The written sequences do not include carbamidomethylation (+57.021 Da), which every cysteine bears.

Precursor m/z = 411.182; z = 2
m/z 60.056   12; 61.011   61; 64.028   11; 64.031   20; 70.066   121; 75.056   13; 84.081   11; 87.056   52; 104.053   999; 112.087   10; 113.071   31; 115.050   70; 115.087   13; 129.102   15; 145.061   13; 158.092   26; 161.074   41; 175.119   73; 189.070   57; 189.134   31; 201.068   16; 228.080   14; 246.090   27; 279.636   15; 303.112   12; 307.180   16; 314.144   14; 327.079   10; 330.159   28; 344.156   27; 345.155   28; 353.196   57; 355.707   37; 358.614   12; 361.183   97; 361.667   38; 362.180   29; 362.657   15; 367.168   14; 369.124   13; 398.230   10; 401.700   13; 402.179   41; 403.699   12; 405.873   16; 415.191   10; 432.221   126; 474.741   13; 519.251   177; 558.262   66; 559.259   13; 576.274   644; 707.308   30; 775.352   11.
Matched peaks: {"y1": 175.119, "y3": 361.183, "y4": 432.221, "y5": 519.251, "y6": 576.274, "y7": 707.308, "b2": 115.050, "b3": 246.090, "b4": 303.112, "y1-NH3": 158.092, "y3-NH3": 344.156, "y4-NH3": 415.191, "y6-H2O": 558.262, "y6-H2O²⁺": 279.636, "y7-H2O²⁺": 345.155, "b3-H2O": 228.080, "a2": 87.056, "p-H2O²⁺": 402.179, "internal-GS": 145.061, "internal-GM-CO": 161.074, "internal-GM": 189.070, "immonium M": 104.053, "immonium R-NH3": 112.087}
ID: GGMGSAGER
Estimated confidence: 99%
Alternatives: none close
Formula: C30H52N12O13S
Share of listed intensity explained: 79%
Source protein: RNA-binding protein EWS (EWSR1, Q01844)
Location: 322-330
Residues the ladder does not order: G7-E8

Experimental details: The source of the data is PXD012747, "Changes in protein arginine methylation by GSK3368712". Material from Homo sapiens was analysed. Digestion: trypsin. Fragmentation was carried out by HCD.